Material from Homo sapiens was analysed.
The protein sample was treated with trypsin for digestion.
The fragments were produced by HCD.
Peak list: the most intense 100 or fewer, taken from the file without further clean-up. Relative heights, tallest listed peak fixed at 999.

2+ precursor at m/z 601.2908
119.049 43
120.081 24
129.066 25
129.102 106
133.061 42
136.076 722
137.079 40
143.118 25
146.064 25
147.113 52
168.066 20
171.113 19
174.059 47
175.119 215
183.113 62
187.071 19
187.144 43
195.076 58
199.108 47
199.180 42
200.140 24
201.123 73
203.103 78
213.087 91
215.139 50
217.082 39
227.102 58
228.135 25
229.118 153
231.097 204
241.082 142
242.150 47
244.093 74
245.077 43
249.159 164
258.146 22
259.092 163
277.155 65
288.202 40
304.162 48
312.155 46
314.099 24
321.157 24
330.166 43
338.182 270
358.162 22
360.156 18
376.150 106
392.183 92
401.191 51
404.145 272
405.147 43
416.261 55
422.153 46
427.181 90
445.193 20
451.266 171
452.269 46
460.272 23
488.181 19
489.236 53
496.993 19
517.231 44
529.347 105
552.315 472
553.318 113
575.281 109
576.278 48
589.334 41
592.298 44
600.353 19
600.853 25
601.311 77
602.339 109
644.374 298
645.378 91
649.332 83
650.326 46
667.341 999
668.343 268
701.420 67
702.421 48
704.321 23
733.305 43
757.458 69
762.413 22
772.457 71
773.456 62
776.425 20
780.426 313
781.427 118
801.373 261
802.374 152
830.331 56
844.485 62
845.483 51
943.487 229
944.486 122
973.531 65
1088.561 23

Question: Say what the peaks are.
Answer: 175.119 is y1+ +R, 338.182 is y2+ +Y, 451.266 is y3+ +L, 552.315 is y4+ +T, 667.341 is y5+ +D, 780.426 is y6+ +L, 943.487 is y7+ +Y, 259.092 is b2+ +Q(deam)E, 422.153 is b3+ +Y, 321.157 is y2-NH3+, 649.332 is y5-H2O+, 762.413 is y6-H2O+, 241.082 is b2-H2O+, 404.145 is b3-H2O+, 517.231 is b4-H2O+, 733.305 is b6-H2O+, 231.097 is a2+, 187.144 is TL-CO internal, 201.123 is LD-CO internal, 215.139 is TL internal, 217.082 is DT internal, 229.118 is LD internal, 249.159 is YL-CO internal, 277.155 is YL internal, 312.155 is LDT-H2O internal, 330.166 is LDT internal, 392.183 is YLD internal, 136.076 is imm(Y), 137.079 is imm(Y) 13C, 405.147 is b3-H2O+ 13C, 452.269 is y3+ 13C, 553.318 is y4+ 13C, 668.343 is y5+ 13C, 781.427 is y6+ 13C, 944.486 is y7+ 13C

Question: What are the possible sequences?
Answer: {"Q(deam)EYLDTLYR": "99%"}

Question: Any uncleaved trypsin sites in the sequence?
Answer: Zero missed sites.

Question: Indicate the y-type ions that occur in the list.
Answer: y1, y2, y3, y4, y5, y6 and y7.